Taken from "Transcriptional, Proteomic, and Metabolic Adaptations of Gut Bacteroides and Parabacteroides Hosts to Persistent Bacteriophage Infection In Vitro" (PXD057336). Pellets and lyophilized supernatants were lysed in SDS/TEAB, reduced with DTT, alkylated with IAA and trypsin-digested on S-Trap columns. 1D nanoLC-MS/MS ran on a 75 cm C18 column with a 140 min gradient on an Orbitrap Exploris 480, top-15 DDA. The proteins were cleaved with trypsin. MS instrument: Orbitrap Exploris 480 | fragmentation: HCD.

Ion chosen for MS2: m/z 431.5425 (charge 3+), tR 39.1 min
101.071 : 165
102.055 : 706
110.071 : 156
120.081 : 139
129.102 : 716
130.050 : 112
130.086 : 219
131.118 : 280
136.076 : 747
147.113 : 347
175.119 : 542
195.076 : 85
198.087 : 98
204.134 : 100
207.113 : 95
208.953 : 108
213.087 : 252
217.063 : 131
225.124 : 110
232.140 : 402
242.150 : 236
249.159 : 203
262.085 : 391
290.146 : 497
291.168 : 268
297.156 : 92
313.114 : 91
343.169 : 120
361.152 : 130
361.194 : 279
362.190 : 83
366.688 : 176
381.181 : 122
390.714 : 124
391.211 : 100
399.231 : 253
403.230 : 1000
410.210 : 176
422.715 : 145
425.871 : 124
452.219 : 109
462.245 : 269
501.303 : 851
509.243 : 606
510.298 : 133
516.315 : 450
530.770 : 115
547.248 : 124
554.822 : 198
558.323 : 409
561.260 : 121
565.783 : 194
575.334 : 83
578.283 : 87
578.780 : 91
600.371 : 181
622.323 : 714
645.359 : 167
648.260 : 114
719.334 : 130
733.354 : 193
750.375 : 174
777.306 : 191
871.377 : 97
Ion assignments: 175.119 y1, 290.146 y2, 403.230 y3, 516.315 y4, 645.359 y5, 452.219 y7++, 262.085 b2, 648.260 b5, 777.306 b6, 198.087 b2-CH4SO, 362.190 a3, 410.210 prec-CH4SO+++, 425.871 prec-NH3+++, 102.055 imm(E)
Hits:
1. M[Oxidation]NKEEELIDR (0.99)
PTMs: oxidation on M1 | Molecular formula: C52H89N15O21S | Monoisotopic mass: 1291.6078 Da | Share of listed intensity explained: 29% | Bond coverage: 7 of 9 | Residues whose order the peaks leave open: M1-N2
Likely interfering peptide: RFSALSANDNAK, charge 3, m/z 431.89; its peaks: 147.113 y1, 391.211 b3, 462.245 b4, 561.260 y5, 575.334 b5, 719.334 y7